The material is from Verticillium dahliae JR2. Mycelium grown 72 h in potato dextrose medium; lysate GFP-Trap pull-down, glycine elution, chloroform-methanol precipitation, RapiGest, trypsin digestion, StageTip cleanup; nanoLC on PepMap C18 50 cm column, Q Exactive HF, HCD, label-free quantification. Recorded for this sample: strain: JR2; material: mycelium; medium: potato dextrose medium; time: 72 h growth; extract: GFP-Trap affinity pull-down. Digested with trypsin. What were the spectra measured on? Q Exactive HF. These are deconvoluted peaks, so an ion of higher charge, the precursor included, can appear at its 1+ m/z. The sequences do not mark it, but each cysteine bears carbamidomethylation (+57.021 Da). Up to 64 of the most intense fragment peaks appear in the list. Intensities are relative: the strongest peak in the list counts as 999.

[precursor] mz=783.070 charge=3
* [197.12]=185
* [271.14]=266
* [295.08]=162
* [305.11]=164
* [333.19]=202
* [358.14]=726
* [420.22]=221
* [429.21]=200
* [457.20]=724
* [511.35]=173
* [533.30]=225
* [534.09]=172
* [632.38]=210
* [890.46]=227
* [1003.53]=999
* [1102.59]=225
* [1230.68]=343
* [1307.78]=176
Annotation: [(271.14, "int. VGN"), (333.19, "y3+"), (358.14, "b3+"), (420.22, "y4+"), (429.21, "a4+"), (457.20, "b4+"), (533.30, "y5+"), (632.38, "y6+"), (890.46, "y8+"), (1003.53, "y9+"), (1102.59, "y10+"), (1230.68, "y11+")]
Sequence: (ac)-SNNVVGNVYQQVIEEVISASR (very strong)
PTMs: acetylation on the N-terminus
Formula: C100H163N29O36
Explained intensity: 82%
Measured neutral mass: 2346.188 Da